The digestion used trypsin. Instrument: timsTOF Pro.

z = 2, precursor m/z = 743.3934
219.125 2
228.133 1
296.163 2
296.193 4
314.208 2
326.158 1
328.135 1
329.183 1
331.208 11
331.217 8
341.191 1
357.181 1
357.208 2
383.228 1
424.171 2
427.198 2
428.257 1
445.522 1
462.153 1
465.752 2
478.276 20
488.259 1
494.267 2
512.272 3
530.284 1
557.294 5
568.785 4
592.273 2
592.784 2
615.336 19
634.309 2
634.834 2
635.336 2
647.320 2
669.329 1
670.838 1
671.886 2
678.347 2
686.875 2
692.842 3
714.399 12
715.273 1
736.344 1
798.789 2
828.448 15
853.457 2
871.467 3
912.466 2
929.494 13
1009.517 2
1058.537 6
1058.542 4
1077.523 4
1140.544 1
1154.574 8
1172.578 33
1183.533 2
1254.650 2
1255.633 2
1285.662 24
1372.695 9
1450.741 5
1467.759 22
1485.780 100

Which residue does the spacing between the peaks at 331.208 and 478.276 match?
A residue mass of 147.068, that of phenylalanine (F), matches the observed gap of 147.068.

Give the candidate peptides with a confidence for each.
LSLNETNVHFVGR
Match confidence: 0.99

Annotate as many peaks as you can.
mz,ion
228.133,LN internal
296.193,b3-H2O
314.208,b3
331.208,y3
478.276,y4
557.294,b5
615.336,y5
678.347,y12-NH3^2
714.399,y6
828.448,y7
912.466,y8-NH3
929.494,y8
1058.537,y9
1154.574,y10-H2O
1172.578,y10
1254.650,b11
1285.662,y11
1372.695,y12
1485.780,parent